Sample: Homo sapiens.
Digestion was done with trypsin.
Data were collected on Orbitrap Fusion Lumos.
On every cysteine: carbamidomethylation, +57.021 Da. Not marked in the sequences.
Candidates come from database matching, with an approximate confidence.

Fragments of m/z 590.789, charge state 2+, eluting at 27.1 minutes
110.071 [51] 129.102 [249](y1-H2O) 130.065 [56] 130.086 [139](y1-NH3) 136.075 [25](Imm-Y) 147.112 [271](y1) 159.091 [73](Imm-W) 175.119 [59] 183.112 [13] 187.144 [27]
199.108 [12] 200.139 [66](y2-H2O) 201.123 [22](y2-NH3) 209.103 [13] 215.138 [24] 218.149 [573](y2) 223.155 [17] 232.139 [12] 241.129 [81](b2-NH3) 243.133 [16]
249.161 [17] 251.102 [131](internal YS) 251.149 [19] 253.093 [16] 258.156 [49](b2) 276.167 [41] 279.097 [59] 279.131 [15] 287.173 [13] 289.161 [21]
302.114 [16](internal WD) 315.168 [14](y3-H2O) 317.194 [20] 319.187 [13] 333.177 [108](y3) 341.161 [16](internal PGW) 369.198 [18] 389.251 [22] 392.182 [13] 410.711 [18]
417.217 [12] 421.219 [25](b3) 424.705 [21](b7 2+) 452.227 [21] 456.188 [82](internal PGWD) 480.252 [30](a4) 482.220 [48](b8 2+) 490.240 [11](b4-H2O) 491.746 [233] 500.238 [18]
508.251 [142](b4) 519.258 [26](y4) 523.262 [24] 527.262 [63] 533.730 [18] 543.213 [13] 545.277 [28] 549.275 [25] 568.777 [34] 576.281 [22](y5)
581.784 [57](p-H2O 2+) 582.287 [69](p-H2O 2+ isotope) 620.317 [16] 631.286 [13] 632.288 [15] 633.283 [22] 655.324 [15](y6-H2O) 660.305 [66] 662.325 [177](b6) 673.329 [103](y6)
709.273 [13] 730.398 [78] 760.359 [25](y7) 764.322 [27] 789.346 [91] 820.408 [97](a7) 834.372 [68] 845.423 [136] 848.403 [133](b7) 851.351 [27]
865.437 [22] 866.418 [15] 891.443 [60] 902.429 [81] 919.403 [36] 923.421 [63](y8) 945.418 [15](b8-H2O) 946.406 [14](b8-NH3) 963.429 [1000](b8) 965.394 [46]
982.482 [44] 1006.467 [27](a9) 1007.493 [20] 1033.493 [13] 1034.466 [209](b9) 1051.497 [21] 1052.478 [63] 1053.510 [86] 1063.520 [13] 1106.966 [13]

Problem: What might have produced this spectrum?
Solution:
1. TRYSPGWDAK (almost certain, 99%)
Likely interfering peptide: DYLEDQQGGR, charge 2, m/z 590.76; its peaks: 175.12 is y1; 232.14 is y2; 279.10 is b2; 289.16 is y3; 392.18 is b3; 417.22 is y4; 545.28 is y5; 660.31 is y6; 789.35 is y7; 902.43 is y8